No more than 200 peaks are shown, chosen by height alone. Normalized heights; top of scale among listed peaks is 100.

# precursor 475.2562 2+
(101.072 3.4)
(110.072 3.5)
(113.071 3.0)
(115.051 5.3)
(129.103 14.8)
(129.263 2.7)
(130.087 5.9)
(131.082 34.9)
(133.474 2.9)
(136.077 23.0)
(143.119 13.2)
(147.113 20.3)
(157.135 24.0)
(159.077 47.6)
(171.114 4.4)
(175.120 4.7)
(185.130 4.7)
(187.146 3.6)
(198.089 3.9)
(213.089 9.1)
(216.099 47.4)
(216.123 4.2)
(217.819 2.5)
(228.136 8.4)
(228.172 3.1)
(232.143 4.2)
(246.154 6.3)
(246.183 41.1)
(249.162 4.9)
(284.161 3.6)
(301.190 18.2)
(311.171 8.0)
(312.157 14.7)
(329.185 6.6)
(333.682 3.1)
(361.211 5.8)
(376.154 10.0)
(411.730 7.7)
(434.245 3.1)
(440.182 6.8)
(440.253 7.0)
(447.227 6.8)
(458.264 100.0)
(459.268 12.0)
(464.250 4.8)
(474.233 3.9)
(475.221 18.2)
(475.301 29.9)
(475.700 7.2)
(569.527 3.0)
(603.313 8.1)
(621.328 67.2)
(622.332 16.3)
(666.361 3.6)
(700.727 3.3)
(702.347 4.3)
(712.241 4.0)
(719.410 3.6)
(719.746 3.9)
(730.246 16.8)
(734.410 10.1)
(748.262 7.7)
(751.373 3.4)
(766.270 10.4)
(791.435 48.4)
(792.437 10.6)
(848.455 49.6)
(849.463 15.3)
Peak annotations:
ion	m/z
y4	458.26
y5	621.33
y8	848.46
y7	791.44
b2	159.08
b3	216.10
y2	246.18
a2	131.08
imm Y	136.08
y1	147.11
a4	301.19
YPDV internal	475.22
y5 M+1	622.33
y8 M+1	849.46
y1-H2O	129.10
PDV internal	312.16
GL-CO internal	143.12
y4 M+1	459.27
y7 M+1	792.44
y6	734.41
YPD internal	376.15
PD internal	213.09
GGL internal	228.14
y5-H2O	603.31
y5++	311.17
y4-H2O	440.25
b4	329.19
y1-NH3	130.09
y3	361.21
GG internal	115.05
GL internal	171.11
b3-H2O	198.09
y2-H2O	228.17
Candidate: TGGLYPDVK (confidence 99%)
PTMs: none; Error: +6.5 ppm; Backbone bonds with an ion: 8 of 8; Observed mass: 948.498 Da; Order not shown by the fragments: none

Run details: The biological source of the sample is Desulfofundulus sp. TPOSR. Experimental condition: strain: TPOSR (DSM 110707); genome: GCF_011393055.1; material: cells; treatment: methanol (20 mM) as electron donor; time: mid-exponential phase. Proteins were subjected to digestion with trypsin. Measured on Orbitrap Exploris 480 (HCD).